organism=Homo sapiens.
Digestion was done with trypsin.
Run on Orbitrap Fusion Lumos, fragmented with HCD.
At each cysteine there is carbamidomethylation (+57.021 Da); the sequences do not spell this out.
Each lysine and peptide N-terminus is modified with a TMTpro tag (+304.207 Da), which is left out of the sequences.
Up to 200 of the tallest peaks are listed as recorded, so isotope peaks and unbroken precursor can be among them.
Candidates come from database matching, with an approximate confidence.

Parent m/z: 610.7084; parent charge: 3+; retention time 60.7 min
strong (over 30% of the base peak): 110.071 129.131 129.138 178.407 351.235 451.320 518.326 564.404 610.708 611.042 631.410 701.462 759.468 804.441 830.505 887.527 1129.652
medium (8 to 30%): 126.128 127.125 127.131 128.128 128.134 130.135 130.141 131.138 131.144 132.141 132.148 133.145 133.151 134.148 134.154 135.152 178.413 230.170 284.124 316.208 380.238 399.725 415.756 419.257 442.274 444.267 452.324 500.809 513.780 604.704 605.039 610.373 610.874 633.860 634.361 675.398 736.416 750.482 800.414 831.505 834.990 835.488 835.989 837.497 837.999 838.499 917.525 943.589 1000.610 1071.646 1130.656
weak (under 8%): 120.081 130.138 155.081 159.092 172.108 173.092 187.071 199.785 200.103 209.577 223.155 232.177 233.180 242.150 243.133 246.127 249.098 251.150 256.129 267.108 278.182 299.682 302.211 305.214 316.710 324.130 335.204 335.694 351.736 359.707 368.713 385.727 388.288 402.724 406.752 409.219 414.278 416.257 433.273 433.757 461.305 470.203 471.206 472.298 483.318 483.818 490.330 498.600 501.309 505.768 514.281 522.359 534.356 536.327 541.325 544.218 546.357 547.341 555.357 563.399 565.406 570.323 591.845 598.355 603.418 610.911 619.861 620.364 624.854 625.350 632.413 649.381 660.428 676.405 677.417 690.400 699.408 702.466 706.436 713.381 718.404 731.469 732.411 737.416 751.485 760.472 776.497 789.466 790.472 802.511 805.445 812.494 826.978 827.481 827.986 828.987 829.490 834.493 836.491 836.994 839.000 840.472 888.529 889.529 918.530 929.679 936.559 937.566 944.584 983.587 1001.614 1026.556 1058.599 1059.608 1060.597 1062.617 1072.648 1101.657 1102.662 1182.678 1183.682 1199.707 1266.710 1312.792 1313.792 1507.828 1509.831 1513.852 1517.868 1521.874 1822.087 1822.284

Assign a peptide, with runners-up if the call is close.
NVIQALGEHLK
Probability correct: 0.99

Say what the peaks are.
451.320 y1 | 564.404 y2 | 701.462 y3 | 351.235 y3^2 | 415.756 y4^2 | 887.527 y5 | 444.267 y5^2 | 500.809 y6^2 | 1071.646 y7 | 536.327 y7^2 | 1199.707 y8 | 1312.792 y9 | 706.436 y10^2 | 419.257 b1 | 518.326 b2 | 631.410 b3 | 759.468 b4 | 830.505 b5 | 943.589 b6 | 1000.610 b7 | 1129.652 b8 | 1266.710 b9 | 633.860 b9^2 | 690.400 b10^2 | 406.752 y4-H2O^2 | 1182.678 y8-NH3 | 591.845 y8-NH3^2 | 812.494 b5-H2O | 983.587 b7-NH3 | 624.854 b9-H2O^2 | 490.330 a2 | 603.418 a3 | 731.469 a4 | 802.511 a5 | 1101.657 a8 | 604.704 parent-H2O^3 | 610.708 parent^3 | 172.108 int QA-CO | 187.071 int GE | 200.103 int QA | 223.155 int HL-CO | 242.150 int IQ | 249.098 int EH-H2O | 251.150 int HL | 267.108 int EH | 324.130 int GEH | 110.071 imm. H | 305.214 whole tag | 126.128 reporter | 127.125 reporter | 127.131 reporter | 128.128 reporter | 128.134 reporter | 129.131 reporter | 129.138 reporter | 130.135 reporter | 130.138 reporter | 130.141 reporter | 131.138 reporter | 131.144 reporter | 132.141 reporter | 132.148 reporter | 133.145 reporter | 133.151 reporter | 134.148 reporter | 134.154 reporter | 135.152 reporter | 351.736 y3^2 iso1 | 416.257 y4^2 iso1 | 452.324 y1 iso1 | 501.309 y6^2 iso1 | 565.406 y2 iso1 | 605.039 parent-H2O^3 iso1 | 611.042 parent^3 iso1 | 625.350 b9-H2O^2 iso1 | 632.413 b3 iso1 | 634.361 b9^2 iso1 | 702.466 y3 iso1 | 760.472 b4 iso1 | 831.505 b5 iso1 | 888.529 y5 iso1 | 889.529 y5 iso2 | 944.584 b6 iso1 | 1001.614 b7 iso1 | 1072.648 y7 iso1 | 1102.662 a8 iso1 | 1130.656 b8 iso1 | 1183.682 y8-NH3 iso1 | 1313.792 y9 iso1

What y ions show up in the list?
y1, y2, y3, y4, y5, y6, y7, y8, y9 and y10.

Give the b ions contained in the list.
b1, b2, b3, b4, b5, b6, b7, b8, b9 and b10.

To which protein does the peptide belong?
Cyclin-C (CCNC, P24863), residues 46 to 56.